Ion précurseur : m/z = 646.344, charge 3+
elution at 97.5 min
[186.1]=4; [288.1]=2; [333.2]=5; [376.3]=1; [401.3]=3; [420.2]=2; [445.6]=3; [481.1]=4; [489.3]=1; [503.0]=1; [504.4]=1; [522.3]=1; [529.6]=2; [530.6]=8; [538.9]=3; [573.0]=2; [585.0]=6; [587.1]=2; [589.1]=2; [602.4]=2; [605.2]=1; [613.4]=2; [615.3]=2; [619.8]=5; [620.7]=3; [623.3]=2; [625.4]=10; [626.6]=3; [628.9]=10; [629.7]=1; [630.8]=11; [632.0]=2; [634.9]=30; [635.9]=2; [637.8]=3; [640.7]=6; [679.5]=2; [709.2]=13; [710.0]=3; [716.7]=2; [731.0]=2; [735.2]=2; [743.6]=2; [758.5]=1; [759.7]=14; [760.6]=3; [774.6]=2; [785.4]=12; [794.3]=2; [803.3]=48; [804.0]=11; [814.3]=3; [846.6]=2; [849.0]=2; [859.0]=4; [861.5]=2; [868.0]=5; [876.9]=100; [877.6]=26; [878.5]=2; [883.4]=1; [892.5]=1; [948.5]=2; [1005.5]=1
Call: GQFSTDELVAEVEK(tmt)R (0.99)
Calculated mass: 1936.0105 Da
Intensity explained: 46%
Bonds covered: 6 of 14
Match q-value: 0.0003
Interpreted peaks:
186.1  b2
333.2  b3
530.6  y7²⁺
587.1  y8²⁺
709.2  y10²⁺
759.7  y11²⁺
803.3  y12²⁺
876.9  y13²⁺

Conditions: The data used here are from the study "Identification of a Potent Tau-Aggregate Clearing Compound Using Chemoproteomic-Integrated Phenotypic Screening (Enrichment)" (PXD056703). The analysed material came from Homo sapiens. Live SH-SY5Y cells treated with probe (5 µM) ± competitor (25 µM) 30 min; lysis, CuAAC click to biotin-azide, MeOH/CHCl3 precipitation, reduction/alkylation, streptavidin enrichment, on-bead trypsin digestion, TMT labelling, fractionation; Orbitrap Fusion Lumos. Conditions of this sample: strain: SH-SY5Y; material: cell lysate; extract: streptavidin enrichment of probe-labelled proteins. Enzyme used for proteolysis: trypsin. MS instrument: Orbitrap Fusion Lumos | fragmentation: CID. Expect fragment mass errors of up to 0.5 m/z.